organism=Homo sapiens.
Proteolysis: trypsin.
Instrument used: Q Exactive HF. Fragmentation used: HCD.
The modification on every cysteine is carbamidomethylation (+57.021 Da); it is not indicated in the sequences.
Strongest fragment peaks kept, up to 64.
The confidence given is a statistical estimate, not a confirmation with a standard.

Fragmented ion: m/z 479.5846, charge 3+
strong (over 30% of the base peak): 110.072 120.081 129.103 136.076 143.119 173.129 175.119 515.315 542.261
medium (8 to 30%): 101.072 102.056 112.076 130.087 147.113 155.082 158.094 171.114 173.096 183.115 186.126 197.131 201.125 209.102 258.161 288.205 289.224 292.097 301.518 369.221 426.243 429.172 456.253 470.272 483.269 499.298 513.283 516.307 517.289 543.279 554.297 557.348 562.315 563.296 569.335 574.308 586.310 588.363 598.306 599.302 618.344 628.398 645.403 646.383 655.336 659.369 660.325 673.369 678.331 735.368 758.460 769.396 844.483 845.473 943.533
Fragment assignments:
* 147.11 = y1+
* 483.27 = y5+
* 554.30 = y6+
* 429.17 = b3+
* 542.26 = b4+
* 655.34 = b5+
* 769.40 = b6+
* 129.10 = y1-H2O+
* 130.09 = y1-NH3+
* 186.13 = y2-H2O+
* 102.06 = immonium E
* 110.07 = immonium H
Plausible peptides:
1) (+27.99)-REDLLNNAAHAGK (moderate, 75%)